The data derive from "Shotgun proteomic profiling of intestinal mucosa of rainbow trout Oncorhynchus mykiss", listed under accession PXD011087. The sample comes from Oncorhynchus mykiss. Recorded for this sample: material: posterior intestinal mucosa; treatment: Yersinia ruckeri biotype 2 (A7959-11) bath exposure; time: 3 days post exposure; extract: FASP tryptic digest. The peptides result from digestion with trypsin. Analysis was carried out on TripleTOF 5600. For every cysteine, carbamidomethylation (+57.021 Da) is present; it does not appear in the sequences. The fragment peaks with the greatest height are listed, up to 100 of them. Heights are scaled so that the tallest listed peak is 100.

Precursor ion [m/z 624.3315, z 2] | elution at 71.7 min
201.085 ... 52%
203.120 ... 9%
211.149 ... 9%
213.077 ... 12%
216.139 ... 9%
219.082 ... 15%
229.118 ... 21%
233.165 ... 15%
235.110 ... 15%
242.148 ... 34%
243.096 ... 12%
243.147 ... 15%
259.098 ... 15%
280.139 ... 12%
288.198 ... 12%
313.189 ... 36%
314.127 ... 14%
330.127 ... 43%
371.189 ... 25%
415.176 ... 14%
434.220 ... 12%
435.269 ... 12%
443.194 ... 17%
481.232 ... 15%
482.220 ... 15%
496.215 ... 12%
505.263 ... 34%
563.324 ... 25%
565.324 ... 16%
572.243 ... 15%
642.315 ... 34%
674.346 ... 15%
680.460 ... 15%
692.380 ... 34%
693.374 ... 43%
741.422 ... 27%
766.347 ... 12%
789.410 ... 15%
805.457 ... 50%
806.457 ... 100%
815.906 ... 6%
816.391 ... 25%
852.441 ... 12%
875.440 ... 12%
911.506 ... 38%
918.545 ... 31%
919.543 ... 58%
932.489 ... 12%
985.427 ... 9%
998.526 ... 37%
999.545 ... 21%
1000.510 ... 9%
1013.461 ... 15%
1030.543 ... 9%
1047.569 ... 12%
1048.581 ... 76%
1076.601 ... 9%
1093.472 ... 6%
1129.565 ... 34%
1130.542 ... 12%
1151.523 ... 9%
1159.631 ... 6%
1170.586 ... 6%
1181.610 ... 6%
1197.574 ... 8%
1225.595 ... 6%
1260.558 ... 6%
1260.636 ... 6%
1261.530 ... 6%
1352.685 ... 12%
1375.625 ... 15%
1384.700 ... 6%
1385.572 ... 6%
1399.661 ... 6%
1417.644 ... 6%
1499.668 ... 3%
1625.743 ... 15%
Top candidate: AEEILEQFLR (0.99)
PTMs: none
Elemental formula: C56H90N14O18
Precursor error: -5.9 ppm
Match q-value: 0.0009
Order not shown by the fragments: A1-E2, L9-R10
Fragment matches:
- b2, 201.085
- y2, 288.198
- b3, 330.127
- y3, 435.269
- y4, 563.324
- y5-H2O, 674.346
- y5, 692.380
- y6, 805.457
- y7, 918.545
- y8-NH3, 1030.543
- y8, 1047.569